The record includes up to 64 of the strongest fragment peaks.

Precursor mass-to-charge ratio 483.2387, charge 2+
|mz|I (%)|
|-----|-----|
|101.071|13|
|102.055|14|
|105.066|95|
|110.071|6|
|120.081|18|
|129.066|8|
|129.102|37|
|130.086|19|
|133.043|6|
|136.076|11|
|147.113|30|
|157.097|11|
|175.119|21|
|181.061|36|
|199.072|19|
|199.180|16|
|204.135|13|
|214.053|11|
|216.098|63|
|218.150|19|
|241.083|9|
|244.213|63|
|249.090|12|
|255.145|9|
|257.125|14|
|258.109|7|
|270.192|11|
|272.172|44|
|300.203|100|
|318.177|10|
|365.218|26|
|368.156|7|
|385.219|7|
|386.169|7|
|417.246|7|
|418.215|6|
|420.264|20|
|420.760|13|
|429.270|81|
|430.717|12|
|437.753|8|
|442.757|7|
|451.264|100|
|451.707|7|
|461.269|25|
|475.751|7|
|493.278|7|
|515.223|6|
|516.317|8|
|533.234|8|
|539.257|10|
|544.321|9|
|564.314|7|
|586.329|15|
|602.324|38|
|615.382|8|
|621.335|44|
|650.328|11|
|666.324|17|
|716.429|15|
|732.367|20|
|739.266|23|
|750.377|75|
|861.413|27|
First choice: SQEGAQFAK (prob. 0.99)
PTMs: none | Elemental formula: C41H64N12O15 | Precursor mass error: +1.5 ppm | Share of listed intensity explained: 33% | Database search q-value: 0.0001 | Protein match: Eukaryotic peptide chain release factor subunit 1, putative (EHI_152750, C4LSV8) | Order not shown by the fragments: S1-Q2
Identified fragments: 101.071 (immonium Q) | 102.055 (immonium E) | 120.081 (immonium F) | 129.102 (y1-H2O+) | 130.086 (y1-NH3+) | 147.113 (y1+) | 199.072 (b2-NH3+) | 216.098 (b2+) | 218.150 (y2+) | 257.125 (internal-GAQ) | 258.109 (internal-EGA) | 365.218 (y3+) | 386.169 (internal-QEGA) | 430.717 (y8-H2O++) | 493.278 (y4+) | 564.314 (y5+) | 621.335 (y6+) | 732.367 (y7-H2O+) | 750.377 (y7+) | 861.413 (y8-NH3+)

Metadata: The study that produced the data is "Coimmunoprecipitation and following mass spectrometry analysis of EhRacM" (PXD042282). The biological material was derived from Entamoeba histolytica HM-1:IMSS. Experimental condition: strain: HM-1:IMSS; material: trophozoites; genotype: HA-EhRacM overexpression; treatment: DSP crosslinking; medium: BIS medium; extract: anti-HA co-immunoprecipitation eluate. Cleavage enzyme: trypsin. Instrument used: Orbitrap Fusion Lumos.